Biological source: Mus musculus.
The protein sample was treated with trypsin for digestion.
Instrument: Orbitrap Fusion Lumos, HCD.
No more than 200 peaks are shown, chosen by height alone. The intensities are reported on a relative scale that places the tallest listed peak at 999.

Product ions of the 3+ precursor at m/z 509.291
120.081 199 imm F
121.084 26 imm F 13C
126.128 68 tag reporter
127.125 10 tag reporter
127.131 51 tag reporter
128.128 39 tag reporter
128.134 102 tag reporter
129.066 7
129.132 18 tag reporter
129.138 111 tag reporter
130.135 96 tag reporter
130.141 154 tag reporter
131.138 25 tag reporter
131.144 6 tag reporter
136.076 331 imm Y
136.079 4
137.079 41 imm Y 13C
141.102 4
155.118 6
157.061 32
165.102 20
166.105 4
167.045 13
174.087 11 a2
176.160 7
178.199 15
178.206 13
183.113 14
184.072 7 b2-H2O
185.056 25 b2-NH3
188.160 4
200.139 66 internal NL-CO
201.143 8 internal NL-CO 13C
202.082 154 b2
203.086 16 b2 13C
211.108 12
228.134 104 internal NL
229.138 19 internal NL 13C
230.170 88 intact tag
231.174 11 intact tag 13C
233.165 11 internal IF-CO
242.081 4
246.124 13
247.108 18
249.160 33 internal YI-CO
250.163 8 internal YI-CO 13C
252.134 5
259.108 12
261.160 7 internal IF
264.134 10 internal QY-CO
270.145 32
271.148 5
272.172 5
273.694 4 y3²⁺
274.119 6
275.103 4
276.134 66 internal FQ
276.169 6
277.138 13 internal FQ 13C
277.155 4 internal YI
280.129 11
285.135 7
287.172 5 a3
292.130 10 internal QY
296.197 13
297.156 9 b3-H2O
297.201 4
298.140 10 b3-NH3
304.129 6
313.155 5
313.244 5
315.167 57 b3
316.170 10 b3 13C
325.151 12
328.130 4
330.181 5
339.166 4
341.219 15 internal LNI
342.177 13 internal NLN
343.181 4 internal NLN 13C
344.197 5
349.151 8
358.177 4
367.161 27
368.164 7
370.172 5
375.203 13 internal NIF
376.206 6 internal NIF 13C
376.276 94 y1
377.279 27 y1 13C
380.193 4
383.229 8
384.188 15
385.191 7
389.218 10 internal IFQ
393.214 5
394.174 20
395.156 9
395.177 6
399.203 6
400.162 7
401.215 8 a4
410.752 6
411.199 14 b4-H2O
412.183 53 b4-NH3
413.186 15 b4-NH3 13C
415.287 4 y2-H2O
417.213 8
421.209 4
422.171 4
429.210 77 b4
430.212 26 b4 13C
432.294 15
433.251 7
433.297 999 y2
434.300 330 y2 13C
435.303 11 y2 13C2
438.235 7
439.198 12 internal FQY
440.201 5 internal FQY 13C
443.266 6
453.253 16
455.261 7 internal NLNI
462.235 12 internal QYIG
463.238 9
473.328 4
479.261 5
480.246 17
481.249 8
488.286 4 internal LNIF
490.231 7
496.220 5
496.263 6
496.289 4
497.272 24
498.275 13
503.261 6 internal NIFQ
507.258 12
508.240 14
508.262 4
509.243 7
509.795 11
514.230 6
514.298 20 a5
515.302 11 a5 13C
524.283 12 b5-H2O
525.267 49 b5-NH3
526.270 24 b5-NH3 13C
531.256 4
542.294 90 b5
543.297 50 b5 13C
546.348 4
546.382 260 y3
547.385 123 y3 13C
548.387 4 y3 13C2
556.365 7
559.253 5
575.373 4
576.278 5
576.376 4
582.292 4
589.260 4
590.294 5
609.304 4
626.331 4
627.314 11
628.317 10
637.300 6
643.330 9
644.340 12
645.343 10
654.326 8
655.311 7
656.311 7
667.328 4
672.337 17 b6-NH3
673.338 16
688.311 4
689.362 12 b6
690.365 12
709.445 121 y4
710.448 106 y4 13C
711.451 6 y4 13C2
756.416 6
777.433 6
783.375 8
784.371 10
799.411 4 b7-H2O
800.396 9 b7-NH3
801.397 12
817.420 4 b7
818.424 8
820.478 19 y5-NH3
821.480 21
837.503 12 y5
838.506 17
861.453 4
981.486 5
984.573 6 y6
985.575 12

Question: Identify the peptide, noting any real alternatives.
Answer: SNLNIFQYIGK[+229.1629] 99%

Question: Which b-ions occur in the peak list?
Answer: b2, b3, b4, b5, b6 and b7.

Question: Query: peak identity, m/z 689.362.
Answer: m/z 689.362 is labelled b6, which refers to the first 6 residues (SNLNIF), charge 1+.

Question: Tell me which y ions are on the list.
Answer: y1, y2, y3, y4, y5 and y6.

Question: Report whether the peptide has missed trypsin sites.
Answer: Missed cleavages: none.